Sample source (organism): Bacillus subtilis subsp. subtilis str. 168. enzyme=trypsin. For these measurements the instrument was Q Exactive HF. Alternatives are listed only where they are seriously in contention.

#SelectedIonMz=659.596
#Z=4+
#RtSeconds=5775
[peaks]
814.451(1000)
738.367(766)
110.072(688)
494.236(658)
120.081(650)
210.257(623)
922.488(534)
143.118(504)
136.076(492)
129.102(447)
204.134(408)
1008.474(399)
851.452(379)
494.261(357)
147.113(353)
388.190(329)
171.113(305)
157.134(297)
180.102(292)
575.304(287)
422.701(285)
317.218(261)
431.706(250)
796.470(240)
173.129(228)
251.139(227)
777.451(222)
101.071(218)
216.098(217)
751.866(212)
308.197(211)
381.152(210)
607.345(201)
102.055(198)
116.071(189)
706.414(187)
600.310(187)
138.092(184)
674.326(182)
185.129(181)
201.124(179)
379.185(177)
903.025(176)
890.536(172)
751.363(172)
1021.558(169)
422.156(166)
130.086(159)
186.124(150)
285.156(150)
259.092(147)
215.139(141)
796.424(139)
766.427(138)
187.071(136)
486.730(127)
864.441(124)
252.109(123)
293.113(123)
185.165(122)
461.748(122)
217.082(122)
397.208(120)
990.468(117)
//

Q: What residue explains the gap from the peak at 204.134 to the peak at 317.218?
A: For a gap of 113.084, the match is leucine or isoleucine (L/I), with residue mass 113.084.

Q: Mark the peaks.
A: 147.113 (y1 +K), 204.134 (y2 +G), 317.218 (y3 +L), 575.304 (y5 +EE), 738.367 (y6 +Y), 851.452 (y7 +L), 922.488 (y8 +A), 461.748 (y8^2+), 1021.558 (y9 +V), 814.451 (y15^2+), 252.109 (b2 +HN), 381.152 (b3 +E), 494.236 (b4 +L), 1008.474 (b9), 751.363 (b14^2+), 129.102 (y1-H2O), 130.086 (y1-NH3), 186.124 (y2-H2O), 674.326 (b6-H2O), 388.190 (b7-H2O^2+), 431.706 (b8-H2O^2+), 990.468 (b9-H2O), 143.118 (int IG-CO), 157.134 (int AL-CO), 171.113 (int IG), 185.129 (int AL), 187.071 (int GE), 216.098 (int SQ), 259.092 (int EE), 293.113 (int YE), 308.197 (int PPI), 397.208 (int PIGE), 422.156 (int YEE), 494.261 (int PPIGE), 607.345 (int PPIGEL), 101.071 (immonium Q), 102.055 (immonium E), 110.072 (immonium H), 136.076 (immonium Y), 751.866 (b14^2+ isotope)

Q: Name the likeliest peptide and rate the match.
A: HNELPTTSQPPIGELVALYEELGK (confidence 0.99)

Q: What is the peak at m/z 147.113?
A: mz=147.113; ion=y1; description=the last residue (K), charge 1+